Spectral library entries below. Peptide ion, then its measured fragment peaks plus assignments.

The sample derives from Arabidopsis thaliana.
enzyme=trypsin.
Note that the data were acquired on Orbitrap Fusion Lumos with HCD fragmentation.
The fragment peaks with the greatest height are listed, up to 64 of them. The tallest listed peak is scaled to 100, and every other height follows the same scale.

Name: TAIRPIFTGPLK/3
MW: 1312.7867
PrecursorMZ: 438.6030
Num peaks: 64
110.0703 26
116.0702 12
120.0799 63 immonium F
127.0855 11
129.1011 53 y1-H2O
130.0852 16 y1-NH3
136.0743 22
143.1171 13
145.0959 52 a2
147.1116 30 y1
155.0804 12 b2-H2O
158.0911 15
159.0903 9
168.0754 19
173.0905 15 b2
175.1174 81
177.1006 13
178.2866 10
183.1113 8
183.1481 15
193.0955 30
199.1785 10
201.1216 42
210.0853 14
213.0856 8
229.1166 10
230.1141 7
253.1631 14
263.1023 7
273.1169 15
276.1689 7
281.1586 32
290.1113 38
290.1441 16
298.1847 8
309.1548 13
327.1270 14
340.1590 28
341.2193 14
357.2481 10 y3
395.2373 12
403.2269 100
414.2672 17 y4
440.2108 9
455.2225 8
514.8105 8 y9 2+
515.3132 23 y5
516.3092 65
523.2838 10
568.3023 13
569.2977 8
571.3531 35 y10 2+
606.8715 33 y11 2+
624.4185 11
625.4102 8
652.4082 11 b6
666.3046 7
683.3299 25
779.3784 11
785.4577 25
799.4750 8 b7
856.4912 16
872.5120 13 y8
1038.6415 9
Est. probability: 0.99

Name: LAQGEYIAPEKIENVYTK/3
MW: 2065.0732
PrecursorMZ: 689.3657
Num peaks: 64
110.0711 8
120.0805 17
129.1016 21 y1-H2O
131.0809 6
136.0753 45 immonium Y
147.0764 10
147.1117 7 y1
157.1329 38 a2
159.0759 9
169.0966 9
175.1179 18
178.3077 7
185.1277 25 b2
186.0862 13
200.1033 7
227.1028 12
230.1131 11
231.1133 13
248.1597 22 y2
249.1595 10
298.0972 7
315.1274 10 internal QGE
316.1267 9
327.1658 100
341.2176 40
342.2145 7
350.1318 14 internal GEY
361.0191 7
411.2235 15 y3
426.2341 10 internal APEK
430.7416 7
461.1680 16
468.2567 13
485.2873 7
486.3484 8
521.9921 8
546.2460 8
586.3294 14
605.2849 9
610.8291 32 y10 2+
622.3181 13
624.3392 10 y5
644.3181 7
646.3510 24 y11 2+
674.2982 7
702.8904 8 y12 2+
753.3793 13 y6
776.4083 12
784.4135 12 y13 2+
810.4308 15
838.5160 23
847.4330 9
877.4529 25 y15 2+
918.4715 10
933.4792 12
976.9869 9 y17 2+
977.5062 12
1017.5214 7
1110.5488 8
1123.5868 12 y9
1220.6510 48 y10
1291.6830 26 y11
1404.7644 14 y12
1488.1096 8
Est. probability: 0.99

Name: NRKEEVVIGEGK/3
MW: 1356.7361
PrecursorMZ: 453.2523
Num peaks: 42
110.0717 22
111.4097 11
122.6298 9
129.0676 14
129.1027 75 y1-H2O
130.0863 21 y1-NH3
136.0767 16 b2 2+
143.1182 15
147.1134 18 y1
148.4662 11
166.1410 13
175.1196 46
185.1658 53
204.1348 54 y2
213.1598 28
230.1157 14
233.6309 14
244.0939 18 internal GEG
271.1499 16 b2
285.0082 19
312.0243 100
315.1674 19 y3-H2O
350.1927 18
355.0722 26
356.1953 21
364.7080 90
366.6686 21
378.7066 23 b6 2+
389.1025 21
390.2007 75 y4
414.2418 39
466.2549 65
470.7873 16
503.2844 54 y5
506.7591 16
521.9821 13
602.3548 28 y6
657.3316 31 b5
694.3668 72
717.4717 16
756.4065 17 b6
807.4522 19
Est. probability: 0.99

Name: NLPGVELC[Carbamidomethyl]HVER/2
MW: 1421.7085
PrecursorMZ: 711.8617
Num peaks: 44
110.0709 5 immonium H
120.0811 3
129.0652 4
129.1016 11
135.6504 4
136.0752 11
143.1173 5
155.0810 26 internal PG
155.1176 9
173.1280 4
175.1181 20 y1
183.1125 15
200.1388 77 a2
209.1028 7
216.0976 9
227.1763 4
228.1337 15 b2
254.1502 13 internal PGV
273.1190 6
304.1596 6 y2
305.5601 4
383.1930 17 internal PGVE
403.2269 5 y3
456.2904 7
485.2834 5
521.2631 9 y8 2+
540.2868 15 y4
549.7676 9 y9 2+
589.2905 7 y10-H2O 2+
598.2974 100 y10 2+
660.3297 5
700.3192 31 y5
813.4044 27 y6
872.4101 13
892.4526 6
937.0452 5
942.4405 48 y7
944.4178 5
1021.4749 5
1036.4910 7
1041.5121 15 y8
1098.5310 32 y9
1178.5848 7
1195.5858 86 y10
Est. probability: 0.99